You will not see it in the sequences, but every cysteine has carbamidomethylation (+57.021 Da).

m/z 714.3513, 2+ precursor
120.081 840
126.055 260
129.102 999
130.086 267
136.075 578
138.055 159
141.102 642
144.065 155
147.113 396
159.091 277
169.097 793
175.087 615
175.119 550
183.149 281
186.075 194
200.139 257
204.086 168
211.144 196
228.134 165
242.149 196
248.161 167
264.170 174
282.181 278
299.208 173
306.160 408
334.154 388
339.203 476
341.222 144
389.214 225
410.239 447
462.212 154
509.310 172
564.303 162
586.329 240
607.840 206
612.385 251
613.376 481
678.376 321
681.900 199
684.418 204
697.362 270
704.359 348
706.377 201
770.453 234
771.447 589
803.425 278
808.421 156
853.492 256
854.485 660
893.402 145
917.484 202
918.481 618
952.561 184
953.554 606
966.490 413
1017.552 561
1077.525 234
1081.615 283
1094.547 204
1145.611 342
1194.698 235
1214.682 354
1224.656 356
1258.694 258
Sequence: FWQYVSDINQK (confident)
Molecular formula: C67H94N16O19 | Calculated mass: 1426.6881 Da | Mass error: -0.0 ppm | Share of listed intensity explained: 28% | Bonds covered: 6 of 10 | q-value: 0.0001 | Species: Dicentrarchus labrax | Neutral mass: 1426.688 Da
Identified fragments:
F immonium 120.081
y1-H2O 129.102
y1-NH3 130.086
Y immonium 136.075
y1 147.113
W immonium 159.091
a2 306.160
b2 334.154
y3 389.214
b3 462.212
y6 704.359
y7 803.425
y8 966.490
y9-NH3 1077.525
y9 1094.547

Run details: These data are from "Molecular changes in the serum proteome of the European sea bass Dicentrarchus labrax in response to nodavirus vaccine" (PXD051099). Source species: Dicentrarchus labrax. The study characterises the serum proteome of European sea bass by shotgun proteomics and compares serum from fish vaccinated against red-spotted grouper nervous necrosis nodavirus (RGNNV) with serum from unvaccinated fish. Sample details: material: blood serum. Cleaved with trypsin. Run on Orbitrap Exploris 480.